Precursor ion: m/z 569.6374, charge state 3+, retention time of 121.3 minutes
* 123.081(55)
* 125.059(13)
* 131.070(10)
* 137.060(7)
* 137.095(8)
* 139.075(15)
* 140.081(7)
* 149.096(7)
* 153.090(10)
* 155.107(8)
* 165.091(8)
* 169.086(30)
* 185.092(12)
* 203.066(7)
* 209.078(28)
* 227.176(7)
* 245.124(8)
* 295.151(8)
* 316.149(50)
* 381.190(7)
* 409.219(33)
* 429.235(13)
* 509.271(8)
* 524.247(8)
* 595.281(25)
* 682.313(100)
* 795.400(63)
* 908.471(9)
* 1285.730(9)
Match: SDIIVSPSILSADFSR (confidence 0.99)
Modifications: none; Monoisotopic mass: 1705.8887 Da; Intensity explained: 58%; Bond coverage: 9 of 15; Protein's organism: Chlamydomonas reinhardtii
Ion assignments:
| m/z | ion |
|---|---|
| 682.313 | y6 |
| 795.400 | y7 |
| 316.149 | b3 |
| 409.219 | y3 |
| 595.281 | y5 |
| 429.235 | b4 |
| 185.092 | internal SP |
| 908.471 | y8 |
| 524.247 | y4 |
| 245.124 | y2-NH3 |
| 203.066 | b2 |
| 227.176 | internal II |

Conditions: In terms of species, the sample is from Chlamydomonas reinhardtii. Sample conditions: material: soluble secretome of mating gametes; extract: SDS-PAGE gel slice, tryptic digest. Proteolysis was carried out with trypsin. Instrument = Orbitrap Fusion.